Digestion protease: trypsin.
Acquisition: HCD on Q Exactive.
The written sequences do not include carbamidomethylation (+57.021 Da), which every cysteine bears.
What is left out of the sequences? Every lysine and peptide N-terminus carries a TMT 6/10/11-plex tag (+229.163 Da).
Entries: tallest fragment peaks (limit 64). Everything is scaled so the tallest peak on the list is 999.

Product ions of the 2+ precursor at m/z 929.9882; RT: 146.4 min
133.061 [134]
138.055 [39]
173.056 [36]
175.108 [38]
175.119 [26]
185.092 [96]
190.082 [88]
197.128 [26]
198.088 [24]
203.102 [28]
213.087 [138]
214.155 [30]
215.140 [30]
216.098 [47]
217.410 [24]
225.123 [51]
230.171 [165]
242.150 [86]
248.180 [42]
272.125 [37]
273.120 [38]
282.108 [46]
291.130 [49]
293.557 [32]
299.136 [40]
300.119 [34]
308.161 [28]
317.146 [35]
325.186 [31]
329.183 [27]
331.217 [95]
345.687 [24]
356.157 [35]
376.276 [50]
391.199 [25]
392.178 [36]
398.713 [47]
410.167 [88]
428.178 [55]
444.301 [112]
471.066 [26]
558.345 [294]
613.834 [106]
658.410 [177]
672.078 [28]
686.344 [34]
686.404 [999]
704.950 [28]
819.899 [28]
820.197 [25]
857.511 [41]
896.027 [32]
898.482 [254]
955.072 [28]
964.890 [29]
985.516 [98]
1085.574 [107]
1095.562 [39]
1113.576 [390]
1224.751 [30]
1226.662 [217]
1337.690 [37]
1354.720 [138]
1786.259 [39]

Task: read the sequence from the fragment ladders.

The precursor has m/z 929.9882 and charge 2+, which gives a neutral mass of 1857.962 Da.

Start at 19.018 (water plus a proton) and follow the y series from the C-terminus:
y1 133.061: +114.043 = N
y2 190.082: +57.021 = G
y3 291.130: +101.048 = T
y4 392.178: +101.048 = T
Difference between MH+ and the last y ion: 1466.79 = a stretch that the mass alone does not identify

b ladder, starting at 1.007 for a proton, read from the N-terminus:
b1 331.217: +330.210 = T with the terminal +229.16
b2 444.301: +113.084 = L/I
b3 558.345: +114.044 = N
b4 686.404: +128.059 = Q
b6 898.482: +212.078 = perhaps D + P (order unknown)
b7 985.516: +87.034 = S
b8 1113.576: +128.060 = Q
b9 1226.662: +113.086 = L/I
b10 1354.720: +128.058 = Q

Between the cleavages of b 1354.720 and y 392.178, by the precursor mass: 113.08 = L/I

These steps get as far as TLNQ[212.078]SQLQLTTGN, leaving the gaps open. Mass does not tell L from I, so L stands for either.

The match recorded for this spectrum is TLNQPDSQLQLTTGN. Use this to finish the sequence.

212.078 Da is PD, whose residues add up to 212.080.
Calculated mass 1857.964 Da; observed 1857.962 Da.

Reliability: firm
Interpreted peaks: 686.40 = b4, 1113.58 = b8, 558.35 = b3, 898.48 = b6, 1226.66 = b9, 658.41 = a4, 230.17 = whole tag, 213.09 = PD internal, 1354.72 = b10, 133.06 = y1, 444.30 = b2, 1085.57 = a8, 985.52 = b7, 185.09 = PD-28 internal, 331.22 = b1, 190.08 = y2, 242.15 = QL internal, 428.18 = QPDS internal, 291.13 = y3, 216.10 = SQ internal, 282.11 = PDS-18 internal, 1095.56 = b8-18, 175.11 = TT-28 internal, 273.12 = y3-18, 1337.69 = b10-17, 173.06 = y2-17, 392.18 = y4, 300.12 = PDS internal, 215.14 = LT internal, 214.16 = QL-28 internal, 203.10 = TT internal, 329.18 = SQL internal, 197.13 = LT-18 internal, 198.09 = SQ-18 internal